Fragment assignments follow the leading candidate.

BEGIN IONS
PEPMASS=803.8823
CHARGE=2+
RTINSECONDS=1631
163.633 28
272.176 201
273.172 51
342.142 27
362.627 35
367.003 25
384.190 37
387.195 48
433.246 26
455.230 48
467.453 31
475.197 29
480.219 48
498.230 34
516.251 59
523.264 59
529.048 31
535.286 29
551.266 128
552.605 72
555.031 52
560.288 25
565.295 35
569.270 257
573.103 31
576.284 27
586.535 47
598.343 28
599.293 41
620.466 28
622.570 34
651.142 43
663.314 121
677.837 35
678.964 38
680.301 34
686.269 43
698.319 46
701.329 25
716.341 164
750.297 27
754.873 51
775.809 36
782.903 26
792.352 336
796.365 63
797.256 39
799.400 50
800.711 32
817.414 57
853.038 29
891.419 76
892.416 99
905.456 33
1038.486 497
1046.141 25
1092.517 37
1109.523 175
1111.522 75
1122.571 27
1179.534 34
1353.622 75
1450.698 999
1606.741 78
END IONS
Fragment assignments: y2 +PR 272.176, y3 +D 387.195, y5 +FE 663.314, y6 +E 792.352, y7 +V 891.419, y8 +F 1038.486, y9 +A 1109.523, y11 +PF 1353.622, y12 +P 1450.698, b5 498.230, b6 +A 569.270, b7 +F 716.341, y9-NH3 1092.517, b5-H2O 480.219, b6-H2O 551.266, b7-H2O 698.319, precursor 1606.741, int(PPFAF) 560.288
Best candidate: [+42.0106]-GGPPFAFVEFEDPR
How sure: medium, 70%
Not ruled out: none in contention

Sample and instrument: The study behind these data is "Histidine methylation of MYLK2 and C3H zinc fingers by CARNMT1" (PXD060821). Species listed for the study: Caenorhabditis elegans and Homo sapiens. Experimental condition: strain: Flp-In T-REx 293 (HEK293-derived). The proteins were cleaved with trypsin. The instrument used was timsTOF Pro.